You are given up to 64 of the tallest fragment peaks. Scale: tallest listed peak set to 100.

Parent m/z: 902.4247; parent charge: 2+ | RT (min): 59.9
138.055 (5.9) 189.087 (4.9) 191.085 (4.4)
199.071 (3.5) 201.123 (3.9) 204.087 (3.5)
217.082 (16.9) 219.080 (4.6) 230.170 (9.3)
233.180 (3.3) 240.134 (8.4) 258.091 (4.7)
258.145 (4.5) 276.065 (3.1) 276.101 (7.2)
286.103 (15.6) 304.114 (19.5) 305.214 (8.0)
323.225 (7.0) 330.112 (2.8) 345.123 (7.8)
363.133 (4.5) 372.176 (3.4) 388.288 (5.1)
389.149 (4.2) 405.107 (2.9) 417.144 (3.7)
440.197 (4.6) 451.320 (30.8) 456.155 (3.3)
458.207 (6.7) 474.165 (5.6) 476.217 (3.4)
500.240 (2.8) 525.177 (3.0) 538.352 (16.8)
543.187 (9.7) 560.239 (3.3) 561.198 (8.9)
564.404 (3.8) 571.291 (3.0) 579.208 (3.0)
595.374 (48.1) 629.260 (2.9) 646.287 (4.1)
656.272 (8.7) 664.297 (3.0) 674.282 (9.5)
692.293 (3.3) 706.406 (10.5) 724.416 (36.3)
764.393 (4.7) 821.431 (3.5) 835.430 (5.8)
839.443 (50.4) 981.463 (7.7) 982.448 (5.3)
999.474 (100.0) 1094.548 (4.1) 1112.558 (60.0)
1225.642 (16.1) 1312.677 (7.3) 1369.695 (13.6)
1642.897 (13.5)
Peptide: SESMGSLLC(+57.02)DEGSK(+304.21) [confident]
Mods: carbamidomethylation on C9 and a TMTpro tag on K14
Molecular formula: C66[13C]7H123N17[15N]2O29S2
From protein: Sorbin and SH3 domain-containing protein 2 (Sorbs2, O35413)
Protein positions: 497-510
Order taken from the database: S1-E2
Peak labels: 189.087 -> a2+, 191.085 -> internal-SM-CO, 199.071 -> b2-H2O+, 201.123 -> internal-SL, 217.082 -> b2+, 219.080 -> internal-SM, 240.134 -> internal-GSL-H2O, 258.091 -> internal-SMG-H2O, 258.145 -> internal-GSL, 276.065 -> internal-C(+57.02)D, 276.101 -> internal-SMG, 286.103 -> b3-H2O+, 304.114 -> b3+, 305.214 -> tag ion, 363.133 -> internal-SMGS, 389.149 -> internal-LC(+57.02)D, 405.107 -> internal-C(+57.02)DE, 417.144 -> b4-H2O+, 451.320 -> y1+, 474.165 -> b5-H2O+, 538.352 -> y2+, 561.198 -> b6-H2O+, 579.208 -> b6+, 595.374 -> y3+, 664.297 -> a7+, 674.282 -> b7-H2O+, 692.293 -> b7+, 706.406 -> y4-H2O+, 724.416 -> y4+, 821.431 -> y5-H2O+, 839.443 -> y5+, 981.463 -> y6-H2O+, 982.448 -> y6-NH3+, 999.474 -> y6+, 1094.548 -> y7-H2O+, 1112.558 -> y7+, 1225.642 -> y8+, 1312.677 -> y9+, 1369.695 -> y10+

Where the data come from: organism=Rattus norvegicus. The sample: material: hippocampus; time: young adult (8 weeks old at start); tmt mix: ethanol gavage and water gavage rats; fraction: 10. The digestion used trypsin. Instrument = Q Exactive HF.